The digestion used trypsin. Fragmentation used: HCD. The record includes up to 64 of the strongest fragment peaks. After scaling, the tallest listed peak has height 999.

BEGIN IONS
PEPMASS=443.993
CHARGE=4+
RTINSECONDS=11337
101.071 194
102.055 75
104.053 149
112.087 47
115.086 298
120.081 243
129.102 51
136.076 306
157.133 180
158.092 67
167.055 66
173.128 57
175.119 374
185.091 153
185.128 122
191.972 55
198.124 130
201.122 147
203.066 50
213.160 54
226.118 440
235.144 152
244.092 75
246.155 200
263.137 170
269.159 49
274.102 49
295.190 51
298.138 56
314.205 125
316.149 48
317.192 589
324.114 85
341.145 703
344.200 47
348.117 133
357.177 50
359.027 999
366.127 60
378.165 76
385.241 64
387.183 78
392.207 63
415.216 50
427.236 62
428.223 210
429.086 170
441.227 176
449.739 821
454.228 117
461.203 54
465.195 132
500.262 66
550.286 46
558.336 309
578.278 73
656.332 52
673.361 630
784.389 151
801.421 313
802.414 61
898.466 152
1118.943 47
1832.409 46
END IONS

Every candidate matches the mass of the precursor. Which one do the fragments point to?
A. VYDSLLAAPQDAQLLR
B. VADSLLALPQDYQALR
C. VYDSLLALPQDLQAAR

C.

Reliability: secure, 99%
Ion assignments: 175.119 y1, 246.155 y2, 317.192 y3, 558.336 y5, 673.361 y6, 801.421 y7, 898.466 y8, 449.739 y8++, 263.137 b2, 378.165 b3, 465.195 b4, 578.278 b5, 158.092 y1-NH3, 427.236 y4-H2O, 428.223 y4-NH3, 656.332 y6-NH3, 784.389 y7-NH3, 392.207 y7-H2O++, 441.227 y8-NH3++, 235.144 a2, 550.286 a5, 157.133 LA-CO internal, 173.128 SL-CO internal, 185.128 LA internal, 198.124 PQ-CO internal, 201.122 SL internal, 203.066 DS internal, 226.118 PQ internal, 244.092 QD internal, 298.138 DSL-H2O internal, 314.205 SLL internal, 316.149 DSL internal, 341.145 PQD internal, 348.117 YDS-H2O internal, 357.177 QDL internal, 366.127 YDS internal, 385.241 SLLA internal, 454.228 LPQD internal, 101.071 imm(Q), 112.087 imm(R-NH3), 136.076 imm(Y)